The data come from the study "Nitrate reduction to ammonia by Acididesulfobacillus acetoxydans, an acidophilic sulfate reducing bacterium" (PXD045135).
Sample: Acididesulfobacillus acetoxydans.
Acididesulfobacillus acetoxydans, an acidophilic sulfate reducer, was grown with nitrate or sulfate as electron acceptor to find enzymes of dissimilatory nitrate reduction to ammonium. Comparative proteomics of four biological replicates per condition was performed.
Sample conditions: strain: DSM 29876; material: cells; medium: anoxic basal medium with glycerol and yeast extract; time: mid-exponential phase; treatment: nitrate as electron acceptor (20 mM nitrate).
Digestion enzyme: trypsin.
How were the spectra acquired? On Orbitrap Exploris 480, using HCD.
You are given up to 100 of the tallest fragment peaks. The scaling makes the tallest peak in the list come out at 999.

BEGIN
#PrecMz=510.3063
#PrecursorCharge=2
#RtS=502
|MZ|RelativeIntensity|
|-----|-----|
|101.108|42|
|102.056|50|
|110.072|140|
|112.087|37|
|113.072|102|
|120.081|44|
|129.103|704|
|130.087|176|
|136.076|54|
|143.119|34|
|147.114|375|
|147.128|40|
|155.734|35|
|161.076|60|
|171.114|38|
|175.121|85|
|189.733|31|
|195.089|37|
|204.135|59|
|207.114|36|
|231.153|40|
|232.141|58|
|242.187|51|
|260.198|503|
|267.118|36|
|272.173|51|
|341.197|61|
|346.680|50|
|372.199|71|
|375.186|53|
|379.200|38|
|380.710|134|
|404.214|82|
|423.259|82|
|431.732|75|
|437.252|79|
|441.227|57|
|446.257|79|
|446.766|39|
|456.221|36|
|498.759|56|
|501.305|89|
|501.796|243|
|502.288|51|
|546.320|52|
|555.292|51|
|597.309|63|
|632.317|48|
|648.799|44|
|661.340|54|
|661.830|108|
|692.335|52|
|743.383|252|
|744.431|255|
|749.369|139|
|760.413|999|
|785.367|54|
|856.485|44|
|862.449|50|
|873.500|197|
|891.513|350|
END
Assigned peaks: y1 147.114, y2 260.198, y6 744.431, y7 891.513, y7 2+ 446.257, b4 546.320, b6 760.413, b6 2+ 380.710, b7 873.500, b7 2+ 437.252, y1-H2O 129.103, y1-NH3 130.087, y2-H2O 242.187, b3-H2O 372.199, b6-NH3 743.383, a1 101.108, p-H2O 2+ 501.305, p-NH3 2+ 501.796, imm. R-NH3 112.087, imm. F 120.081
Matches: {"KFNRVDLK": "firm, 98%"}
Formula: C46H78N14O12
Mass error: +5.6 ppm
Bonds covered: 5 of 7
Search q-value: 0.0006
Residues whose order the peaks leave open: N3-R4, V5-D6